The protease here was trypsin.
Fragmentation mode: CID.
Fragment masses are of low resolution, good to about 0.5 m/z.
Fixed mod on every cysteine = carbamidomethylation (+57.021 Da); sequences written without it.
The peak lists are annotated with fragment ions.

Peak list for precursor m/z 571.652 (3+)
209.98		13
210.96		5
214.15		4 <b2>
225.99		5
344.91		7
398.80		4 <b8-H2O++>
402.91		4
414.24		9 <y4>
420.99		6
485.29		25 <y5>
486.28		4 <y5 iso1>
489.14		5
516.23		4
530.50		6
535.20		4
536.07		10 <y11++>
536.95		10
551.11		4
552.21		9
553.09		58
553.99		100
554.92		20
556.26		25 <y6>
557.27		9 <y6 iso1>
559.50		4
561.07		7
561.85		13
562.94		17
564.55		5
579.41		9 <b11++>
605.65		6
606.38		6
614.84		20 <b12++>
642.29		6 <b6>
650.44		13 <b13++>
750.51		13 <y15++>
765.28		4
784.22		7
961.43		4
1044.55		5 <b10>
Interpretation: NVITTITADDLAAPGLK
Certainty: 90%
Elemental formula: C75H129N19O26; Intensity explained: 32%; Backbone bonds with an ion: 6 of 16; Neutral mass: 1711.934 Da